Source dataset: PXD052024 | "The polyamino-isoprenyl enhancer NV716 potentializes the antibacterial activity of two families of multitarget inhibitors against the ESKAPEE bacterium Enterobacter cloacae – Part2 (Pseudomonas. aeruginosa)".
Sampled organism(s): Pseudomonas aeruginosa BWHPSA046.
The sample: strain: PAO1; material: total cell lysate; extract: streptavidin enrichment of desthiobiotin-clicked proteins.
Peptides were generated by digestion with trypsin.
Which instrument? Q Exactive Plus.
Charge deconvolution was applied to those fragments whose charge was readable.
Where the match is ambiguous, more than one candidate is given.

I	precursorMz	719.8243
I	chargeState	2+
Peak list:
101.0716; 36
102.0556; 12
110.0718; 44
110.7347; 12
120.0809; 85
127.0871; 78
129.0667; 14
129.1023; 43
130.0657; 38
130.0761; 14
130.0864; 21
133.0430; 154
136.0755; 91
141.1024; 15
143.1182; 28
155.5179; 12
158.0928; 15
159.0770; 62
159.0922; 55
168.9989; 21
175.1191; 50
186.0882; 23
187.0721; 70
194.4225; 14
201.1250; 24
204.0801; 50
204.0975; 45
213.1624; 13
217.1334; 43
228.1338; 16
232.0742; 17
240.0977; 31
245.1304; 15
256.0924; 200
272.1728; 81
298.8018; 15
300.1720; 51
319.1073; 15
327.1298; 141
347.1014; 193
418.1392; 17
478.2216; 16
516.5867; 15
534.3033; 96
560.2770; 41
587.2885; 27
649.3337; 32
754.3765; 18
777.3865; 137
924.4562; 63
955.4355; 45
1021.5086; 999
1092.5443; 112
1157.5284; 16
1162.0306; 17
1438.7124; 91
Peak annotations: 101.0716: int GA-CO, 120.0809: imm(F), 129.0667: int GA, 133.0430: imm(C(cam)), 136.0755: imm(Y), 158.0928: y1-NH3, 159.0770: a2, 175.1191: y1, 187.0721: b2, 204.0801: int AC[+57.0215]-CO, 217.1334: int PF-CO, 232.0742: int AC[+57.0215], 245.1304: int PF, 272.1728: y2, 319.1073: a3, 347.1014: b3, 418.1392: b4, 534.3033: y4, 649.3337: y5, 777.3865: y7, 924.4562: y8, 1021.5086: y9, 1092.5443: y10
Suggested sequence: DAC[+57.0215]APFGADVYPR - secure
Chemical formula: C63H91N17O20S
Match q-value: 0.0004
From protein: Oxygen-dependent coproporphyrinogen-III oxidase (hemF, P43898)
Location: 151-163
Order not shown by the fragments: D1-A2, G7-A8, V10-Y11